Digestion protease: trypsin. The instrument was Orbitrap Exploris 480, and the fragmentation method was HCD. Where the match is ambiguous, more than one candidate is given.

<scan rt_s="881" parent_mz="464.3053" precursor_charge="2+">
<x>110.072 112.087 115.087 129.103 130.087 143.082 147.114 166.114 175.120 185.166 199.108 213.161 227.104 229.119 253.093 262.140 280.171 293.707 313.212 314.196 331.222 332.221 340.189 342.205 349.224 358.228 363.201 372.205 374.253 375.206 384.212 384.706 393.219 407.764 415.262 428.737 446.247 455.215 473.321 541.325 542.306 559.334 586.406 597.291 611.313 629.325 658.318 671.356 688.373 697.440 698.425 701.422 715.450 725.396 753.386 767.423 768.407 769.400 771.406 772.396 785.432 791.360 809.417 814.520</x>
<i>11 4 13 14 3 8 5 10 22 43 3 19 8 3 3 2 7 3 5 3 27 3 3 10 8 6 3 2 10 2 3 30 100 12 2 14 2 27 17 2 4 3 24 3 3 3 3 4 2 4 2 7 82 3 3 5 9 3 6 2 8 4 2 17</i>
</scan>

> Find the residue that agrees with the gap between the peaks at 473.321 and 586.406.
Spacing 113.085 -> leucine or isoleucine (L/I), residue mass 113.084.

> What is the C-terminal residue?
Arginine, symbol R.

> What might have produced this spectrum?
IVELVAKR
Match confidence: high
Other contenders: n/a

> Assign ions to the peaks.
{"112.087": "R-NH3 immonium", "175.120": "y1", "185.166": "a2", "213.161": "b2", "229.119": "internal-VE", "293.707": "y5^2+", "342.205": "b3", "349.224": "y6-H2O^2+", "358.228": "y6^2+", "374.253": "y3", "407.764": "y7^2+", "473.321": "y4", "586.406": "y5", "697.440": "y6-H2O", "698.425": "y6-NH3", "715.450": "y6", "814.520": "y7"}

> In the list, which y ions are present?
y1, y3, y4, y5, y6 and y7.

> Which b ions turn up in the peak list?
b2 and b3.